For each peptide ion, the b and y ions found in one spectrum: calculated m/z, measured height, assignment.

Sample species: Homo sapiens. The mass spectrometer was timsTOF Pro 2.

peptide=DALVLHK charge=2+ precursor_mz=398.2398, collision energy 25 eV
mass=284.172, height=56 = y2
mass=300.155, height=39 = b3
mass=397.256, height=72 = y3
mass=399.224, height=25 = b4
mass=496.324, height=68 = y4
mass=512.308, height=14 = b5
mass=609.408, height=100 = y5
mass=680.445, height=10 = y6

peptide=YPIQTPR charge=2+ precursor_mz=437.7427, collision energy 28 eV
mass=261.123, height=27 = b2
mass=272.172, height=18 = y2
mass=373.219, height=37 = y3
mass=374.207, height=22 = b3
mass=501.278, height=81 = y4
mass=502.266, height=18 = b4
mass=603.314, height=19 = b5
mass=614.362, height=100 = y5
mass=700.366, height=13 = b6
mass=711.415, height=65 = y6

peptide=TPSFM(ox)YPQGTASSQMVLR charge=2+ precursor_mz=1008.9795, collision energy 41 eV
mass=433.208, height=57 = b4
mass=580.244, height=19 = b5
mass=646.370, height=9 = y5
mass=743.307, height=100 = b6
mass=891.472, height=27 = y8
mass=968.418, height=18 = b8
mass=1049.541, height=49 = y10
mass=1197.525, height=61 = b11
mass=1437.715, height=12 = y13

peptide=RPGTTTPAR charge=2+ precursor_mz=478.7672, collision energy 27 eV
mass=343.209, height=52 = y3
mass=412.230, height=58 = b4
mass=444.257, height=62 = y4
mass=513.278, height=52 = b5
mass=545.304, height=31 = y5
mass=614.326, height=34 = b6
mass=703.373, height=34 = y7
mass=782.416, height=66 = b8
mass=800.426, height=100 = y8

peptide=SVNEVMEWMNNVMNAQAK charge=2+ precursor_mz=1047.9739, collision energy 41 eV
mass=301.151, height=17 = b3
mass=346.208, height=25 = y3
mass=417.246, height=59 = y4
mass=430.193, height=61 = b4
mass=529.262, height=35 = b5
mass=531.289, height=100 = y5
mass=660.302, height=59 = b6
mass=662.329, height=54 = y6
mass=761.397, height=7 = y7
mass=789.345, height=43 = b7
mass=875.440, height=7 = y8
mass=975.424, height=48 = b8
mass=989.483, height=19 = y9
mass=1106.464, height=28 = b9
mass=1120.524, height=28 = y10
mass=1220.507, height=17 = b10
mass=1306.603, height=31 = y11
mass=1433.619, height=31 = b12
mass=1435.646, height=25 = y12
mass=1566.686, height=26 = y13